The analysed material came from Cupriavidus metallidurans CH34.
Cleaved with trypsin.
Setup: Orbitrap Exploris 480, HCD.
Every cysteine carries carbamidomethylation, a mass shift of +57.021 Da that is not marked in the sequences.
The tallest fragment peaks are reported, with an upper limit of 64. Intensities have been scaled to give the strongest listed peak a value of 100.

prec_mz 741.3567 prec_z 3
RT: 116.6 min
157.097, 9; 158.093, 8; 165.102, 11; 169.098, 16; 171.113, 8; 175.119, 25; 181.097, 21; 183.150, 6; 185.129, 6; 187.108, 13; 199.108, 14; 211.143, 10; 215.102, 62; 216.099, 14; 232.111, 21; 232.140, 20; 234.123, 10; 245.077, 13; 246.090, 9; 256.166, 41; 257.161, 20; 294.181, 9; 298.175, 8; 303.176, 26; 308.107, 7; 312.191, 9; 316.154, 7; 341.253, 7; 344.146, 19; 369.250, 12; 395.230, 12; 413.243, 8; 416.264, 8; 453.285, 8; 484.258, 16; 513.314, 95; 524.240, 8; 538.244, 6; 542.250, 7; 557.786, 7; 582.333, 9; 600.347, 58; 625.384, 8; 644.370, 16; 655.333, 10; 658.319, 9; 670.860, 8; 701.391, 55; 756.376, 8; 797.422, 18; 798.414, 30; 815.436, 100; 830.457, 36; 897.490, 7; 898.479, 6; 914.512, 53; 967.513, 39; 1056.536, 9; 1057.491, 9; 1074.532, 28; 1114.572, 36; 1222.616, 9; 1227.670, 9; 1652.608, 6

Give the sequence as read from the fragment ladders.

Precursor (3+) at m/z 741.3567: neutral mass 2221.048 Da.

y series, read from the C-terminus, beginning at water plus a proton (19.018):
y1 175.119: +156.101 = R
y2 232.140: +57.021 = G
y3 303.176: +71.036 = A
y4 416.264: +113.088 = L/I
y5 513.314: +97.050 = P
y6 600.347: +87.033 = S
y7 701.391: +101.044 = T
y8 815.436: +114.045 = N
y9 914.512: +99.076 = V
y10 1074.532: +160.020 = C(+57.02)
Subtracting the last y ion from MH+: 1147.52 = a gap (residues unknown)

b series (read from the N-terminus; start 1.007, a proton):
b2 215.102: +214.095 = possibly D + V
b3 344.146: +129.044 = E
b5 542.250: +198.104 = possibly P + T
b6 655.333: +113.083 = L/I
b7 756.376: +101.043 = T

Across the two ladders, b 756.376 to the complement of y 1074.532: 392.15 = a gap (residues unknown)

Combined: (214.095 Da)E(198.104 Da)LT(392.15 Da)CVNTSPLAGR. These steps give only the mass of each gap. L stands for leucine or isoleucine, which have the same mass.

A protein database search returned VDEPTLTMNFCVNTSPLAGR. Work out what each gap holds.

VD weighs 214.095, for the gap of 214.095.
PT weighs 198.100, for the gap of 198.104.
MNF weighs 392.152, for the gap of 392.15.
Peptide mass: 2221.051 Da (calculated).

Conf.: near certain, 99%
Labelled peaks: 815.436 -> y8, 513.314 -> y5, 215.102 -> b2, 600.347 -> y6, 701.391 -> y7, 914.512 -> y9, 798.414 -> y8-NH3, 1074.532 -> y10, 303.176 -> y3, 175.119 -> y1, 181.097 -> internal-PT-H2O, 232.140 -> y2, 257.161 -> y5^2+, 344.146 -> b3, 797.422 -> y8-H2O, 199.108 -> internal-PT, 216.099 -> internal-NT, 245.077 -> internal-DE, 187.108 -> a2, 211.143 -> internal-PL, 655.333 -> b6, 658.319 -> internal-PTLTMN, 582.333 -> y6-H2O, 246.090 -> internal-MN, 294.181 -> internal-PTL-H2O, 312.191 -> internal-PTL, 1056.536 -> y10-H2O, 171.113 -> internal-PT-CO, 158.093 -> y1-NH3, 524.240 -> b5-H2O, 756.376 -> b7, 413.243 -> internal-PTLT, 416.264 -> y4, 298.175 -> internal-SPL, 316.154 -> a3, 308.107 -> internal-FC, 542.250 -> b5, 897.490 -> y9-NH3, 183.150 -> internal-PL-CO, 185.129 -> internal-LA